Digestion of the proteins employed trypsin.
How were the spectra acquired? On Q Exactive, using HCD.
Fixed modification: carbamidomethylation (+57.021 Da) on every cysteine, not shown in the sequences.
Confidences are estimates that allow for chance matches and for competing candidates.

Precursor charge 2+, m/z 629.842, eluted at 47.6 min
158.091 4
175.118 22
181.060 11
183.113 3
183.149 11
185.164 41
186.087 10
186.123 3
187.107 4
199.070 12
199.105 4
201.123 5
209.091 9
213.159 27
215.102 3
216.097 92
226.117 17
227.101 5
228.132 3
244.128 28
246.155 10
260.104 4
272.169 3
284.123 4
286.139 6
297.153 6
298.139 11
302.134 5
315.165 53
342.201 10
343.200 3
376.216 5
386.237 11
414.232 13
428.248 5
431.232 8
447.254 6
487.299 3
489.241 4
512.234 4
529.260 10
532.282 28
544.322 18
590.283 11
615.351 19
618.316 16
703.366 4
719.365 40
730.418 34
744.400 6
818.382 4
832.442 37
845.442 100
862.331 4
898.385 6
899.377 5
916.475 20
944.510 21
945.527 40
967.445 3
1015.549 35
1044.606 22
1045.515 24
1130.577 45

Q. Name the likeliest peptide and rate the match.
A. KDAVDVVTANAR (confident)

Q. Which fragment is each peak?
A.
y(1)	175.118
y(2)	246.155
y(4)	431.232
y(5)	532.282
y(7)	730.418
y(8)	845.442
y(9)	944.510
y(10)	1015.549
y(11)	1130.577
b(2)	244.128
b(3)	315.165
b(4)	414.232
b(5)	529.260
y(1)-NH3	158.091
b(2)-H2O	226.117
b(2)-NH3	227.101
b(3)-H2O	297.153
b(3)-NH3	298.139
b(5)-NH3	512.234
a(4)	386.237
internal VT-H2O	183.113
internal AN	186.087
internal VD-CO	187.107
internal VT	201.123
internal VD	215.102
internal DAV	286.139

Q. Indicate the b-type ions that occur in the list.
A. b2, b3, b4 and b5.

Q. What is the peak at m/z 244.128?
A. The identity of the m/z 244.128 peak is b(2): the first 2 residues (KD), charge 1+.

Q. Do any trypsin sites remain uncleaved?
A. 1: after K1.